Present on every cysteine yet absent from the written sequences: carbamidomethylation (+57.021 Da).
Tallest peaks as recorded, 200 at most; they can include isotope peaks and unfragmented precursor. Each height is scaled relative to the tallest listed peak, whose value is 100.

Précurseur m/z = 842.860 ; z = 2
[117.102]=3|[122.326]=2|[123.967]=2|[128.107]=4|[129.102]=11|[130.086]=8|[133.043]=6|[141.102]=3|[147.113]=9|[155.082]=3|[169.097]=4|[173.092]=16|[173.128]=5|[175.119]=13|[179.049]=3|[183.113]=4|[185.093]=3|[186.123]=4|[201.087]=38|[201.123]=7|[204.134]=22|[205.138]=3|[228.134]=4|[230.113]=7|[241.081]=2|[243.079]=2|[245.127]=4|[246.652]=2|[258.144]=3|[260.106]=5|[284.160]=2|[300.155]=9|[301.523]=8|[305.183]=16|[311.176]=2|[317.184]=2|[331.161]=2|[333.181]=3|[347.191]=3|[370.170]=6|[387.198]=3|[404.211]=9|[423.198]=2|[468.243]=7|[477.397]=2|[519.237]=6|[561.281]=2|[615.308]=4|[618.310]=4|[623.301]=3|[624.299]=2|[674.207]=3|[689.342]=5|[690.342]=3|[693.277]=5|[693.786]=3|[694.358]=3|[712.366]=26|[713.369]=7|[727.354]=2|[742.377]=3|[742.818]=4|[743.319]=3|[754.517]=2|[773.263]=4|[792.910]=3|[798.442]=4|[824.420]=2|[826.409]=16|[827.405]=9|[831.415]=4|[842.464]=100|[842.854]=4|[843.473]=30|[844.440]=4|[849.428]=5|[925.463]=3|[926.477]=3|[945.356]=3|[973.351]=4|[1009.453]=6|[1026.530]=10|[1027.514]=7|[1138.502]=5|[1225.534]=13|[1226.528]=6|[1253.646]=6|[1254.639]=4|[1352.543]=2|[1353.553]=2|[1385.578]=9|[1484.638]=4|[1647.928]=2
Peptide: AEVCSECHPFYTGK (99%)
Mods: only the fixed ones | Elemental formula: C72H105N19O24S2 | Theoretical neutral mass: 1683.7021 Da | Taxon: Streptomyces peucetius | Residues the ladder does not order: A1-E2
Ions assigned:
ion	m/z
y1-18	129.102
y1-17	130.086
C(cam) immonium	133.043
y1	147.113
a2	173.092
y2-18	186.123
b2	201.087
y2	204.134
y2+i	205.138
PF internal	245.127
VC internal	260.106
b3	300.155
y3	305.183
y4	468.243
y5	615.308
y11^2	693.277
y6-18	694.358
y6	712.366
y6+i	713.369
y12^2	742.818
y12^2+i	743.319
y7-18	831.415
p^2	842.854
y7	849.428
a8	945.356
b8	973.351
y8	1009.453
y9	1138.502
y10	1225.534
y10+i	1226.528
y11	1385.578
y12	1484.638

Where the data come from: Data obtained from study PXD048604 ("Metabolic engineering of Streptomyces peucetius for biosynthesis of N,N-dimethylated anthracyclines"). Species: Streptomyces peucetius subsp. caesius. The peptides result from digestion with trypsin. Spectra from Q Exactive HF, fragmentation method HCD.